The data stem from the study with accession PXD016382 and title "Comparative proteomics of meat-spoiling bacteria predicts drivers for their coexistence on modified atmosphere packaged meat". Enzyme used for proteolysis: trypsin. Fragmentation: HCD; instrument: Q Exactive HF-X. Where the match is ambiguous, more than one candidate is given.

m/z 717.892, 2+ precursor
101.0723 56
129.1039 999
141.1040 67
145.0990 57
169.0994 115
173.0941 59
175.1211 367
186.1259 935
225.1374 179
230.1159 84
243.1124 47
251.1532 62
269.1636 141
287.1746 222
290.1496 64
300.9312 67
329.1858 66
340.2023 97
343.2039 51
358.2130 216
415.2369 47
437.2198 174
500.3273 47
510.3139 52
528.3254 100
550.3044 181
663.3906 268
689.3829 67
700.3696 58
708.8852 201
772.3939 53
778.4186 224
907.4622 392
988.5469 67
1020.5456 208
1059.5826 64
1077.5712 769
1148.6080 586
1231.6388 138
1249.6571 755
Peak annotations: 175.1211 [y1 +R] | 290.1496 [y2 +D] | 437.2198 [y3 +F] | 550.3044 [y4 +I] | 663.3906 [y5 +I] | 778.4186 [y6 +D] | 907.4622 [y7 +E] | 1020.5456 [y8 +L] | 1077.5712 [y9 +G] | 1148.6080 [y10 +A] | 1249.6571 [y11 +T] | 689.3829 [y12^2+ +K] | 186.1259 [b2 +GK] | 287.1746 [b3 +T] | 358.2130 [b4 +A] | 415.2369 [b5 +G] | 528.3254 [b6 +L] | 329.1858 [b7^2+ +E] | 772.3939 [b8 +D] | 1231.6388 [y11-18] | 169.0994 [b2-17] | 269.1636 [b3-18] | 340.2023 [b4-18] | 510.3139 [b6-18] | 500.3273 [a6] | 708.8852 [parent-18^2+] | 145.0990 [internal TA-28] | 173.0941 [internal TA] | 230.1159 [internal TAG] | 343.2039 [internal TAGL]
Match: GKTAGLEDIIFDR
Chance of being right: 99%
Runners-up: none found
Elemental formula: C63H103N17O21; Bond coverage: 12 of 12; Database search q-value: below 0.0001; Protein: Large ribosomal subunit protein uL18 (rplR, A0AB35FZT6); Order taken from the database: none